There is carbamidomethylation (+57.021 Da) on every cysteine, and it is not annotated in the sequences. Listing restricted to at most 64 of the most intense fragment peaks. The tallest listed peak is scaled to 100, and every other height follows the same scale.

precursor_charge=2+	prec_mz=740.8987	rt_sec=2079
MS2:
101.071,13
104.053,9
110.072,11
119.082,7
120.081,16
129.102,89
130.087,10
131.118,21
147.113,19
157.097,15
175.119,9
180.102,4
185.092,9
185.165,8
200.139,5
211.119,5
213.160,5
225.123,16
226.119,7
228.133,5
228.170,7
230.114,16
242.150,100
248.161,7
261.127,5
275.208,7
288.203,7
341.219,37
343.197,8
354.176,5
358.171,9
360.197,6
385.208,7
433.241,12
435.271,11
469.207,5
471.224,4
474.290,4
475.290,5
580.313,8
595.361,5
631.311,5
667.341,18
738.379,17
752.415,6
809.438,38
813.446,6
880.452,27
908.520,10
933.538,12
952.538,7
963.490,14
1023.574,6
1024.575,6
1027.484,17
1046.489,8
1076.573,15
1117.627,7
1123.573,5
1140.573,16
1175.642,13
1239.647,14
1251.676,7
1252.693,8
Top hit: IQVLM(+15.99)AAASFGQTK (prob. 99%)
Chemical formula: C65H109N17O20S
Precursor error: +4.9 ppm
Matched intensity: 64%
Cleavages seen: 10 of 13
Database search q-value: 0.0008
From protein: Platelet-activating factor acetylhydrolase (PLA2G7, Q13093)
Organism: Homo sapiens
Ion assignments: {"y1": 147.11, "y2": 248.16, "y4": 433.24, "y5": 580.31, "y6": 667.34, "y7": 738.38, "y9": 880.45, "y10": 1027.48, "y11": 1140.57, "y12": 1239.65, "b2": 242.15, "b3": 341.22, "y1-H2O": 129.10, "y1-NH3": 130.09, "y10-CH4SO": 963.49, "y11-CH4SO": 1076.57, "y12-CH4SO": 1175.64, "b2-NH3": 225.12, "int(VL-CO)": 185.17, "int(QV-CO)": 200.14, "int(VL)": 213.16, "int(QV)": 228.13, "int(QT)": 230.11, "int(LM(+15.99))": 261.13, "int(VLM(+15.99))": 360.20, "immonium Q": 101.07, "immonium M": 104.05, "immonium F": 120.08}

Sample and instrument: Taxon: Homo sapiens. The digest was prepared with trypsin. Data acquired on Q Exactive.